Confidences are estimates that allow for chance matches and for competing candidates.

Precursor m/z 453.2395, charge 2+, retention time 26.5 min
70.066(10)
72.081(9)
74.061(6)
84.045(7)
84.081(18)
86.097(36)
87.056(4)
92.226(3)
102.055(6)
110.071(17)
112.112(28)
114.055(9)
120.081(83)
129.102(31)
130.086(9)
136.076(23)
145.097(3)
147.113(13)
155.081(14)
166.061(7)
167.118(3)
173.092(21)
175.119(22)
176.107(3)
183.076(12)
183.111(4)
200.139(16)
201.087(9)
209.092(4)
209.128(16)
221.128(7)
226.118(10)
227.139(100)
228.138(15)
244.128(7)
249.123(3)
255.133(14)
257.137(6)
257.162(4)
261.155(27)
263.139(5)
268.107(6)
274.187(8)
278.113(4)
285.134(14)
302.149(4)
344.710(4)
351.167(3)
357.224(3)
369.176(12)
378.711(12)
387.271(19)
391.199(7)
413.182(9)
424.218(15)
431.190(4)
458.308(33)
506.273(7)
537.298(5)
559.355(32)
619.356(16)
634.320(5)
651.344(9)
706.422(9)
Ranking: {"(+26)-DLNLYNK": 0.85}
PTMs: an acetaldehyde adduct on the N-terminus; Monoisotopic mass: 904.4654 Da; Mass error: -1.1 ppm; Cleavages seen: 5 of 6; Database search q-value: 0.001; Organism: Drosophila melanogaster; Measured neutral mass: 904.464 Da
Assigned peaks: [(147.113, "y1+ +K"), (261.155, "y2+ +N"), (424.218, "y3+ +Y"), (537.298, "y4+ +L"), (651.344, "y5+ +N"), (255.133, "b2+ +(+26)-DL"), (369.176, "b3+ +N"), (129.102, "y1-H2O+"), (130.086, "y1-NH3+"), (244.128, "y2-NH3+"), (634.320, "y5-NH3+"), (351.167, "b3-H2O+"), (114.055, "a1+"), (227.139, "a2+"), (391.199, "int. NLY"), (84.081, "immonium K-NH3"), (86.097, "immonium L/I"), (87.056, "immonium N"), (136.076, "immonium Y")]

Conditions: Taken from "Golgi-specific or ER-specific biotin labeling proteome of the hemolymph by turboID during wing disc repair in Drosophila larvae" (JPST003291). Biological source: Drosophila melanogaster. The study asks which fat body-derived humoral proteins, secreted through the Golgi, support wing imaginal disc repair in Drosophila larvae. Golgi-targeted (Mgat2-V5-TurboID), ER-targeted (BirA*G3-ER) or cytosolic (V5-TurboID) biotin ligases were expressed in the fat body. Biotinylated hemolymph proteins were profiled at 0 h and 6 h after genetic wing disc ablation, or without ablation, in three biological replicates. Sample details: material: larval hemolymph; genotype: fat body Mgat2-V5-TurboID (Golgi-targeted); treatment: wing disc ablation. The sample was digested using trypsin. Fragmentation: HCD; instrument: Q Exactive.